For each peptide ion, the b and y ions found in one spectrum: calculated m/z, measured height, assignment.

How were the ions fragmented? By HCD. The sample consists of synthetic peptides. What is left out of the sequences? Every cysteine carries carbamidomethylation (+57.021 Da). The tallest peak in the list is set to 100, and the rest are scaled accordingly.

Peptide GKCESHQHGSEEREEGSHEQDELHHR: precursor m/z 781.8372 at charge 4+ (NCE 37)
175.119; 100.00 [y(1)+]
186.124; 52.69 [b(2)+]
225.122; 16.48 [y(3)++]
281.664; 4.89 [y(4)++]
312.178; 63.62 [y(2)+]
346.154; 24.28 [b(3)+]
449.237; 62.40 [y(3)+]
467.728; 5.55 [y(7)++]
475.197; 7.68 [b(4)+]
532.249; 9.54 [y(8)++]
562.229; 7.67 [b(5)+]
562.321; 44.63 [y(4)+]
600.779; 15.47 [y(9)++]
629.949; 17.25 [y(15)+++]
672.806; 5.90 [y(11)++]
687.952; 6.88 [b(18)+++]
691.363; 74.32 [y(5)+]
699.288; 16.50 [b(6)+]
720.981; 13.13 [y(18)+++]
730.967; 12.78 [b(19)+++]
737.327; 8.19 [y(12)++]
761.826; 7.96 [b(13)++]
766.667; 36.06 [y(19)+++]
801.848; 4.82 [y(13)++]
806.390; 63.82 [y(6)+]
809.354; 8.48 [y(20)+++]
811.995; 15.00 [b(21)+++]
826.348; 8.18 [b(14)++]
827.346; 24.34 [b(7)+]
855.040; 22.69 [y(21)+++]
879.899; 7.42 [y(14)++]
884.051; 26.86 [y(22)+++]
890.869; 9.42 [b(15)++]
919.380; 12.26 [b(16)++]
927.065; 13.26 [y(23)+++]
934.449; 66.41 [y(7)+]
944.420; 16.80 [y(15)++]
962.896; 30.47 [b(17)++]
964.405; 15.22 [b(8)+]
980.408; 36.72 [y(24)+++]
1008.941; 10.06 [y(16)++]
1031.425; 18.62 [b(18)++]
1052.457; 7.73 [y(17)++]
1063.492; 45.00 [y(8)+]
1080.968; 46.09 [y(18)++]
1095.946; 7.86 [b(19)++]
1149.498; 51.86 [y(19)++]
1213.527; 16.93 [y(20)++]
1237.501; 6.95 [b(11)+]
1282.010; 6.54 [b(22)++]
1325.572; 7.64 [y(22)++]
1344.604; 8.58 [y(11)+]
1366.544; 7.94 [b(12)+]

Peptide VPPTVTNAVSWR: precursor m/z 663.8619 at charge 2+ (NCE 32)
175.119; 2.31 [y(1)+]
197.128; 12.21 [b(2)+]
294.181; 0.57 [b(3)+]
361.198; 0.67 [y(2)+]
395.229; 2.49 [b(4)+]
417.217; 0.15 [y(7)++]
448.230; 2.51 [y(3)+]
466.751; 0.17 [y(8)++]
494.297; 0.98 [b(5)+]
517.275; 0.16 [y(9)++]
547.299; 2.41 [y(4)+]
565.801; 13.28 [y(10)++]
614.328; 100.00 [y(11)++]
618.336; 2.29 [y(5)+]
709.388; 0.19 [b(7)+]
732.379; 4.06 [y(6)+]
780.425; 0.63 [b(8)+]
833.426; 11.94 [y(7)+]
932.495; 6.48 [y(8)+]
1033.542; 7.64 [y(9)+]
1130.595; 55.18 [y(10)+]
1227.648; 1.28 [y(11)+]

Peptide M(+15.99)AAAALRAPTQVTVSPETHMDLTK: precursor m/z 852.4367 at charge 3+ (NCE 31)
147.113; 23.79 [y(1)+]
219.080; 100.00 [b(2)+]
248.160; 8.76 [y(2)+]
290.117; 54.79 [b(3)+]
361.154; 26.51 [b(4)+]
361.245; 9.08 [y(3)+]
432.191; 9.29 [b(5)+]
536.261; 43.60 [y(9)++]
549.790; 31.08 [b(11)++]
579.777; 28.74 [y(10)++]
599.324; 8.25 [b(12)++]
607.312; 13.68 [y(5)+]
649.848; 7.73 [b(13)++]
701.376; 7.18 [b(7)+]
744.371; 26.22 [y(6)+]
772.413; 23.14 [b(8)+]
793.398; 10.04 [y(14)++]
843.922; 9.86 [y(15)++]
845.419; 25.85 [y(7)+]
970.514; 17.40 [b(10)+]
974.461; 17.91 [y(8)+]
1040.519; 6.73 [b(20)++]
1062.560; 18.24 [y(19)++]
1071.514; 83.25 [y(9)+]
1098.078; 18.75 [y(20)++]
1098.572; 45.34 [b(11)+]
1133.597; 27.34 [y(21)++]
1158.546; 64.89 [y(10)+]
1169.115; 27.88 [y(22)++]
1197.641; 14.07 [b(12)+]
1204.634; 8.25 [y(23)++]
1257.614; 30.76 [y(11)+]
1358.662; 29.86 [y(12)+]
1457.730; 7.56 [y(13)+]

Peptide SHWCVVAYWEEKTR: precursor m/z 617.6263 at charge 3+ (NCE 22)
175.119; 3.12 [y(1)+]
225.098; 62.65 [b(2)+]
267.156; 2.23 [y(4)++]
276.167; 7.37 [y(2)+]
331.677; 2.62 [y(5)++]
385.176; 3.22 [b(6)++]
411.178; 11.51 [b(3)+]
420.695; 2.64 [b(7)++]
424.717; 8.36 [y(6)++]
506.248; 11.44 [y(7)++]
533.304; 11.66 [y(4)+]
541.767; 2.95 [y(8)++]
571.208; 5.19 [b(4)+]
591.301; 2.65 [y(9)++]
640.835; 4.70 [y(10)++]
662.347; 17.32 [y(5)+]
670.277; 4.25 [b(5)+]
720.851; 26.12 [y(11)++]
769.345; 4.20 [b(6)+]
813.890; 100.00 [y(12)++]
840.382; 12.54 [b(7)+]
848.426; 11.48 [y(6)+]
1003.445; 15.61 [b(8)+]
1011.489; 5.85 [y(7)+]
1082.526; 6.09 [y(8)+]
1181.595; 3.43 [y(9)+]

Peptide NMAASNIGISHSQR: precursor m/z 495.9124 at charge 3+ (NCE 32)
175.119; 15.34 [y(1)+]
246.091; 31.45 [b(2)+]
264.138; 5.25 [y(4)++]
303.178; 4.57 [y(2)+]
307.654; 6.46 [y(5)++]
317.128; 14.73 [b(3)+]
390.210; 13.43 [y(3)+]
392.707; 13.96 [y(7)++]
449.249; 14.40 [y(8)++]
506.270; 15.47 [y(9)++]
527.268; 11.63 [y(4)+]
549.786; 31.40 [y(10)++]
585.305; 41.94 [y(11)++]
614.300; 53.76 [y(5)+]
620.823; 37.23 [y(12)++]
686.344; 2.85 [y(13)++]
784.406; 100.00 [y(7)+]
897.490; 15.81 [y(8)+]
1011.533; 5.60 [y(9)+]
1098.565; 3.59 [y(10)+]

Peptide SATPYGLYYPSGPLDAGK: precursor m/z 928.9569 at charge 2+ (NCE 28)
147.113; 0.66 [y(1)+]
159.076; 4.71 [b(2)+]
204.134; 4.61 [y(2)+]
260.124; 6.29 [b(3)+]
275.171; 6.76 [y(3)+]
357.177; 0.56 [b(4)+]
390.198; 4.77 [y(4)+]
520.240; 2.72 [b(5)+]
577.262; 3.33 [b(6)+]
600.335; 5.20 [y(6)+]
657.357; 7.32 [y(7)+]
690.346; 7.54 [b(7)+]
744.389; 4.62 [y(8)+]
750.872; 1.40 [y(14)++]
799.398; 64.26 [y(15)++]
841.441; 100.00 [y(9)+]
849.922; 15.47 [y(16)++]
853.409; 7.16 [b(8)+]
1004.505; 46.19 [y(10)+]
1016.472; 6.76 [b(9)+]
1167.568; 42.21 [y(11)+]
1280.652; 7.23 [y(12)+]
1337.674; 18.24 [y(13)+]
1500.737; 4.25 [y(14)+]
1597.790; 6.54 [y(15)+]

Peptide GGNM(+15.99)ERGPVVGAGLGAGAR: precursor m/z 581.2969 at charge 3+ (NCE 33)
115.050; 0.87 [b(2)+]
175.119; 6.60 [y(1)+]
229.093; 2.28 [b(3)+]
246.156; 0.81 [y(2)+]
272.664; 1.83 [y(6)++]
301.174; 0.54 [y(7)++]
303.178; 7.00 [y(3)+]
331.140; 0.56 [b(6)++]
336.693; 0.63 [y(8)++]
359.650; 1.76 [b(7)++]
374.215; 9.48 [y(4)+]
376.129; 1.68 [b(4)+]
408.177; 8.80 [b(8)++]
414.738; 1.28 [y(10)++]
431.236; 81.45 [y(5)+]
457.711; 12.73 [b(9)++]
507.245; 3.85 [b(10)++]
535.756; 5.96 [b(11)++]
544.320; 17.63 [y(6)+]
571.275; 2.93 [b(12)++]
599.785; 3.91 [b(13)++]
601.342; 65.04 [y(7)+]
619.360; 2.71 [y(14)++]
656.327; 0.34 [b(14)++]
661.272; 5.22 [b(6)+]
672.379; 23.22 [y(8)+]
683.881; 5.25 [y(15)++]
684.838; 0.37 [b(15)++]
718.294; 10.82 [b(7)+]
729.400; 100.00 [y(9)+]
757.399; 3.43 [y(16)++]
814.420; 0.93 [y(17)++]
828.469; 25.02 [y(10)+]
914.415; 33.45 [b(9)+]
927.537; 2.26 [y(11)+]
1013.483; 8.78 [b(10)+]
1070.505; 5.31 [b(11)+]
1141.542; 1.58 [b(12)+]
1198.563; 6.33 [b(13)+]

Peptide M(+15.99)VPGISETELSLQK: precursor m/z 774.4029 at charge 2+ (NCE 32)
147.113; 6.61 [y(1)+]
247.111; 29.49 [b(2)+]
275.171; 7.36 [y(2)+]
344.164; 2.04 [b(3)+]
388.255; 5.93 [y(3)+]
401.185; 2.35 [b(4)+]
475.287; 16.86 [y(4)+]
514.269; 2.98 [b(5)+]
574.314; 0.81 [y(10)++]
588.372; 11.69 [y(5)+]
651.351; 100.00 [y(12)++]
700.885; 0.67 [y(13)++]
717.414; 7.63 [y(6)+]
818.462; 16.88 [y(7)+]
947.504; 11.44 [y(8)+]
1034.536; 51.76 [y(9)+]
1147.620; 8.61 [y(10)+]
1204.642; 20.13 [y(11)+]
1301.695; 88.96 [y(12)+]
1400.763; 0.65 [y(13)+]

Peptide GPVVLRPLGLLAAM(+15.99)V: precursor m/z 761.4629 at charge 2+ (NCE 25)
118.086; 0.40 [y(1)+]
155.081; 6.11 [b(2)+]
254.150; 12.89 [b(3)+]
265.122; 100.00 [y(2)+]
336.159; 59.47 [y(3)+]
353.218; 10.54 [b(4)+]
407.196; 38.35 [y(4)+]
466.302; 10.68 [b(5)+]
501.827; 4.91 [b(10)++]
520.280; 19.68 [y(5)+]
558.369; 17.88 [b(11)++]
585.357; 1.10 [y(11)++]
593.887; 58.45 [b(12)++]
622.404; 51.07 [b(6)+]
629.406; 93.65 [b(13)++]
633.364; 3.35 [y(6)+]
634.892; 2.69 [y(12)++]
690.385; 6.98 [y(7)+]
702.923; 93.16 [b(14)++]
719.456; 1.77 [b(7)+]
832.540; 15.43 [b(8)+]
889.562; 6.81 [b(9)+]
900.522; 33.50 [y(9)+]
1002.646; 26.39 [b(10)+]
1056.623; 15.31 [y(10)+]
1115.730; 57.47 [b(11)+]
1169.708; 17.41 [y(11)+]
1186.767; 56.84 [b(12)+]
1257.804; 63.82 [b(13)+]
1268.776; 9.36 [y(12)+]
1367.844; 1.05 [y(13)+]
1404.840; 0.82 [b(14)+]

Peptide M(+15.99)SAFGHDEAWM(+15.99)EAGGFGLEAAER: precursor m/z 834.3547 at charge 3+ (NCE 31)
175.119; 14.88 [y(1)+]
235.075; 10.43 [b(2)+]
304.162; 2.17 [y(2)+]
306.112; 7.35 [b(3)+]
375.199; 5.61 [y(3)+]
446.236; 19.35 [y(4)+]
481.687; 2.57 [b(9)++]
574.727; 14.15 [b(10)++]
575.278; 18.35 [y(5)+]
648.245; 25.27 [b(11)++]
688.362; 12.66 [y(6)+]
712.766; 12.10 [b(12)++]
745.384; 44.29 [y(7)+]
762.288; 3.48 [b(7)+]
891.330; 9.66 [b(8)+]
892.452; 20.86 [y(8)+]
949.474; 31.84 [y(9)+]
962.367; 32.67 [b(9)+]
1006.495; 100.00 [y(10)+]
1077.532; 36.67 [y(11)+]
1148.447; 21.58 [b(10)+]
1206.575; 28.74 [y(12)+]
1353.610; 2.09 [y(13)+]

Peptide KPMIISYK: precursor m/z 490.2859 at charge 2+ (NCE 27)
147.113; 20.64 [y(1)+]
226.155; 9.28 [b(2)+]
310.176; 7.48 [y(2)+]
335.701; 0.32 [b(6)++]
357.195; 2.28 [b(3)+]
377.712; 0.68 [y(6)++]
397.208; 13.22 [y(3)+]
417.233; 0.41 [b(7)++]
426.238; 54.49 [y(7)++]
470.280; 4.62 [b(4)+]
510.292; 12.59 [y(4)+]
583.364; 4.34 [b(5)+]
623.376; 9.95 [y(5)+]
670.396; 6.98 [b(6)+]
754.417; 20.61 [y(6)+]
833.459; 12.93 [b(7)+]
851.470; 100.00 [y(7)+]

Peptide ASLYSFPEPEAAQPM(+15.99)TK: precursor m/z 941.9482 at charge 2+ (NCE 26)
147.113; 0.56 [y(1)+]
159.076; 0.40 [b(2)+]
248.160; 1.27 [y(2)+]
272.160; 8.77 [b(3)+]
395.196; 0.63 [y(3)+]
435.224; 4.49 [b(4)+]
492.249; 32.08 [y(4)+]
494.742; 5.93 [y(9)++]
522.256; 4.26 [b(5)+]
607.790; 13.57 [y(11)++]
620.307; 3.84 [y(5)+]
669.324; 7.01 [b(6)+]
681.324; 12.47 [y(12)++]
691.344; 3.75 [y(6)+]
724.840; 0.92 [y(13)++]
762.381; 3.94 [y(7)+]
766.377; 0.48 [b(7)+]
806.372; 2.37 [y(14)++]
862.914; 0.42 [y(15)++]
891.424; 0.78 [y(8)+]
895.420; 1.28 [b(8)+]
988.477; 24.84 [y(9)+]
1117.519; 4.11 [y(10)+]
1121.515; 0.39 [b(10)+]
1192.552; 0.50 [b(11)+]
1214.572; 100.00 [y(11)+]
1263.589; 0.73 [b(12)+]
1361.641; 10.66 [y(12)+]
1391.648; 1.90 [b(13)+]
1448.673; 11.71 [y(13)+]
1611.736; 1.74 [y(14)+]